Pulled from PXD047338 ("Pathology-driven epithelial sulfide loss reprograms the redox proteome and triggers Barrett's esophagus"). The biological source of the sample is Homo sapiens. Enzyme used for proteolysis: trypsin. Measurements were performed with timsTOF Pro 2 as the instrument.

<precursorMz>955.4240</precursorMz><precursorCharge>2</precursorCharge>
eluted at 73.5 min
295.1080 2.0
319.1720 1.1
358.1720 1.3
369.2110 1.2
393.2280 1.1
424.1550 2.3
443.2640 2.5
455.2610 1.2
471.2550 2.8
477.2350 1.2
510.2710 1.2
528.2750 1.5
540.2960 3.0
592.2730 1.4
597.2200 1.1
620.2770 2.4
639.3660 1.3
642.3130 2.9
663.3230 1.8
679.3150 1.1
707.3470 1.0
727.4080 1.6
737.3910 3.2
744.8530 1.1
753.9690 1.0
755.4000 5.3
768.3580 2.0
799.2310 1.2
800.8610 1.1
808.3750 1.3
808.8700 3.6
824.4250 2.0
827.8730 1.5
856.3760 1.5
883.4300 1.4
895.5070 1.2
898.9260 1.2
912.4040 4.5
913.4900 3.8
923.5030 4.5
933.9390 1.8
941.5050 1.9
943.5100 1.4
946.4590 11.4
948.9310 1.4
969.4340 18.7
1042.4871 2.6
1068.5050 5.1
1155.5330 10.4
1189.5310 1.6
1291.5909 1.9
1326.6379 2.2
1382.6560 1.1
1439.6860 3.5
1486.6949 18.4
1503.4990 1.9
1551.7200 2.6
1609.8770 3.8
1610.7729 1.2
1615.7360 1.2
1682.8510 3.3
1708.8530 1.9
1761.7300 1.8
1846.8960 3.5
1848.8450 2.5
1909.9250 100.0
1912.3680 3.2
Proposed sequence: FM[Oxidation]EPVTM[Oxidation]QESGTFAFR
Conf.: 0.90
Runners-up: none
Modifications: oxidation on M2 and oxidation on M7 | Chemical formula: C84H124N20O27S2 | Monoisotopic mass: 1908.8386 Da | Error: -2.7 ppm | Share of listed intensity explained: 13% | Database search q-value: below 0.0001 | Protein: Plexin-B2 (PLXNB2, O15031) | Species: Homo sapiens | Measured neutral mass: 1908.833 Da | Stretches of unproven order: F1-M2, P4-V5, Q8-T12, A14-R16
Matched peaks:
mz,ion
295.1080,b2
393.2280,y3
424.1550,b3
540.2960,y4
620.2770,b5
768.3580,y7-NH3
808.3750,y14^2
1042.4871,y9
1189.5310,y10
1486.6949,y13
1615.7360,y14